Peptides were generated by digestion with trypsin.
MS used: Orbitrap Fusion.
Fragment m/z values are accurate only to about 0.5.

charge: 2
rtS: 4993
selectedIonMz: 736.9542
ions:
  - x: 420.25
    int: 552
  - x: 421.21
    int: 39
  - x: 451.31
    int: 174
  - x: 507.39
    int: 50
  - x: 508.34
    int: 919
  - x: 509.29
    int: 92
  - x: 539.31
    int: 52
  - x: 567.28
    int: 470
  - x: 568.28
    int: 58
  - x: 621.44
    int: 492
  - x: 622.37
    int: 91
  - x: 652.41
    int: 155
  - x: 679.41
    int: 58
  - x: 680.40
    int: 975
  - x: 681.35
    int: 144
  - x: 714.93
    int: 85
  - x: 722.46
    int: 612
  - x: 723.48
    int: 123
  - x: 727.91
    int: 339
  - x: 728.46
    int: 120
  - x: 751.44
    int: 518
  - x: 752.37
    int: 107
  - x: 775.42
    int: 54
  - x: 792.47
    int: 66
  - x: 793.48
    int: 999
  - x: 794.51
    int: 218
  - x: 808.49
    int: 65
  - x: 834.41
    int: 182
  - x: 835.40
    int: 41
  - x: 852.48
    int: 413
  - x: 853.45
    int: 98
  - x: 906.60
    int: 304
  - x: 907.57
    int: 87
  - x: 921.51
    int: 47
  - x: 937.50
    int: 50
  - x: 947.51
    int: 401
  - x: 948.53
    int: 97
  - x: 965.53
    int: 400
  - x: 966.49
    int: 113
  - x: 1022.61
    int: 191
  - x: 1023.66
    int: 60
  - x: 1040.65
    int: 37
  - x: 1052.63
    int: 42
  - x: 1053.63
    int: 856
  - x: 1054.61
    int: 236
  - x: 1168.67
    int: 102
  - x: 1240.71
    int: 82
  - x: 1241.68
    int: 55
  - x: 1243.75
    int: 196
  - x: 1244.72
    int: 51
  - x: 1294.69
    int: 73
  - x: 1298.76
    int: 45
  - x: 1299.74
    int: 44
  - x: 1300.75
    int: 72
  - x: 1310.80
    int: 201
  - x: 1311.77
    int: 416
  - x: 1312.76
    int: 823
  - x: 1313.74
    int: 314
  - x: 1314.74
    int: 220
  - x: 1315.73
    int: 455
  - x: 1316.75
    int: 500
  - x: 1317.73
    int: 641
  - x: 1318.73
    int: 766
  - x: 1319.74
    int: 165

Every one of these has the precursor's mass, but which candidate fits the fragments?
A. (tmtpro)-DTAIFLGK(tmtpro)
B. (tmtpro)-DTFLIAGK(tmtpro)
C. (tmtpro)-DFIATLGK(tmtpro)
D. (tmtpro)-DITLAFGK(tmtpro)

C: (tmtpro)-DFIATLGK(tmtpro). Match counts for b and y ions: 8 for A, 6 for B, 14 for C and 6 for D.

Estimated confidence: very strong
Matched peaks: 420.25: b1+, 421.21: b1+ M+1, 451.31: y1+, 508.34: y2+, 509.29: y2+ M+1, 539.31: a2+, 567.28: b2+, 568.28: b2+ M+1, 621.44: y3+, 622.37: y3+ M+1, 652.41: a3+, 680.40: b3+, 681.35: b3+ M+1, 722.46: y4+, 723.48: y4+ M+1, 727.91: precursor-H2O++, 751.44: b4+, 752.37: b4+ M+1, 775.42: y5-H2O+, 793.48: y5+, 794.51: y5+ M+1, 834.41: b5-H2O+, 835.40: b5-H2O+ M+1, 852.48: b5+, 853.45: b5+ M+1, 906.60: y6+, 907.57: y6+ M+1, 937.50: a6+, 947.51: b6-H2O+, 948.53: b6-H2O+ M+1, 965.53: b6+, 966.49: b6+ M+1, 1022.61: b7+, 1023.66: b7+ M+1, 1053.63: y7+, 1054.61: y7+ M+1